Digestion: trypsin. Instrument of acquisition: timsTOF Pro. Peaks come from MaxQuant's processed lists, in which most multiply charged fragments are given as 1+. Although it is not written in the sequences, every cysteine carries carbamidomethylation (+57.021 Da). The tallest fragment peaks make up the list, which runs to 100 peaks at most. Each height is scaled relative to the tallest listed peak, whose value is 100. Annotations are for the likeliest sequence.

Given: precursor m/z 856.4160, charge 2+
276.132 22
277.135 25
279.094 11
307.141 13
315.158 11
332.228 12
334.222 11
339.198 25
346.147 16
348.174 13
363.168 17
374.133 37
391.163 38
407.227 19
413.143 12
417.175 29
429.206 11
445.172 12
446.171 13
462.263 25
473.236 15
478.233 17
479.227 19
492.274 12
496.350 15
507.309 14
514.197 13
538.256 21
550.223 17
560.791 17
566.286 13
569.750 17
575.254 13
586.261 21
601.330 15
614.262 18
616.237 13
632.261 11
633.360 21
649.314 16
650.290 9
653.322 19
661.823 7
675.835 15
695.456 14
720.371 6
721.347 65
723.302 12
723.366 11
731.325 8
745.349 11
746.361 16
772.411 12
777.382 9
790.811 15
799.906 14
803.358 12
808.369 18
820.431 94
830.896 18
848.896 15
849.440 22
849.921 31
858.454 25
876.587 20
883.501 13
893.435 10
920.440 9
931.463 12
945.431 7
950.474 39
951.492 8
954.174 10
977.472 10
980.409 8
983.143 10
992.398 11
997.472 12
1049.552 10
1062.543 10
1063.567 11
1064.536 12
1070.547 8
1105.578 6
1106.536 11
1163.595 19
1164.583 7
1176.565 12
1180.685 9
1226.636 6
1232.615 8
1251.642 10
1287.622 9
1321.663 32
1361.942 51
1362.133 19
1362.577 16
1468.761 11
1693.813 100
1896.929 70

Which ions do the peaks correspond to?
y3 +GKK 332.228, y6 +MEE 721.347, y7 +V 820.431, y9 +IE 1062.543, y10 +T 1163.595, y12 +AS 1321.663, y13 +F 1468.761, b3 +QDF 391.163, b6 +AST 650.290, y8-H2O 931.463, y11-H2O 1232.615, b3-NH3 374.133, b4-NH3 445.172, b6-H2O 632.261, b7-H2O 745.349, b12-H2O 1362.577, a3 363.168

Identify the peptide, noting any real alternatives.
#1 QDFASTIEVMEEGKK [0.99]